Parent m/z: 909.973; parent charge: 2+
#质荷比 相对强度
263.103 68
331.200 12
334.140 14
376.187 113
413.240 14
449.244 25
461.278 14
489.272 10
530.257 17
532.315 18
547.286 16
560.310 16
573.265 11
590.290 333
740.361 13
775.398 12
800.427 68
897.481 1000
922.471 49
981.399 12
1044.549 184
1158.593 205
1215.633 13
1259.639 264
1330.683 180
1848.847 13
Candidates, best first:
1) FDLLATNFPPLPGSSSR: firm, 99%
Mods: none
Molecular formula: C83H127N21O25
Share of listed intensity explained: 96%
Bond coverage: 9 of 16
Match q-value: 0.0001
Protein: La-related protein 4 (Larp4, Q8BWW4)
Taxon: Mus musculus
Order not fixed by the main ion series: F1-D2, P10-L11, P12-R17
Peak identities: 263.103 b2; 376.187 b3; 413.240 internal DLLA; 449.244 y9^2; 461.278 a4; 489.272 b4; 532.315 a5; 560.310 b5; 573.265 y6-17; 590.290 y6; 775.398 b7; 800.427 y8; 897.481 y9; 922.471 b8; 1044.549 y10; 1158.593 y11; 1259.639 y12; 1330.683 y13

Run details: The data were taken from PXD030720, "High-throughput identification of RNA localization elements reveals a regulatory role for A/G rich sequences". Source species: Mus musculus. Conditions of this sample: material: RNA pull-down eluate from differentiated neuronal cell lysate; extract: desthiobiotinylated RNA affinity purification. The digestion used trypsin. Acquisition instrument: Q Exactive HF. The peak lists were processed by MaxQuant, which moves fragments of known charge to their 1+ m/z.